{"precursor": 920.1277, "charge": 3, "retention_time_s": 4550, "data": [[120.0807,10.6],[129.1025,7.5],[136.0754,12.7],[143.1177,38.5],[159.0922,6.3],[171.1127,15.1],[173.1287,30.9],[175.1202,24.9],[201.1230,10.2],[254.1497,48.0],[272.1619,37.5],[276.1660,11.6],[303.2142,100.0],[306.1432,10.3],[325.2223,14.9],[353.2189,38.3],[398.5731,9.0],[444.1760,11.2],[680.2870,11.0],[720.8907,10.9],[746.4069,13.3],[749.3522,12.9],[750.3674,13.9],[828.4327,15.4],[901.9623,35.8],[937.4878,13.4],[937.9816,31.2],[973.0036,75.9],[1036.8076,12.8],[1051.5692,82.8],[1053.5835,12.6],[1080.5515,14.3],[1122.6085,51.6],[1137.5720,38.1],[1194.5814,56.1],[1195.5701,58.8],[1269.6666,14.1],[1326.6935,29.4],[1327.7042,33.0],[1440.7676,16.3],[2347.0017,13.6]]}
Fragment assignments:
y_1 +R	175.1202
y_2 +K	303.2142
y_7	746.4069
y_10 +PHA	1051.5692
y_11 +A	1122.6085
y_12 +F	1269.6666
y_13 +G	1326.6935
y_16++ +SEL	828.4327
y_17++ +F	901.9623
y_18++ +A	937.4878
y_19++ +A	973.0036
y_23++	1194.5814
b_2 +GL	171.1127
b_3 +T	272.1619
b_3-H2O	254.1497
b_4-H2O	353.2189
a_2	143.1177
int(TV-CO)	173.1287
int(TV)	201.1230
int(AFS)	306.1432
int(VDDN)	444.1760
imm F	120.0807
y_13 isotope	1327.7042
Possible peptides: {"GLTVDDNVAAFSELGFAPHAAGLSDKR": "high"}
Explained intensity: 72% | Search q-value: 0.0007 | Measured neutral mass: 2757.361 Da

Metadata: Digestion enzyme: trypsin. Instrument = Q Exactive; fragmentation = HCD.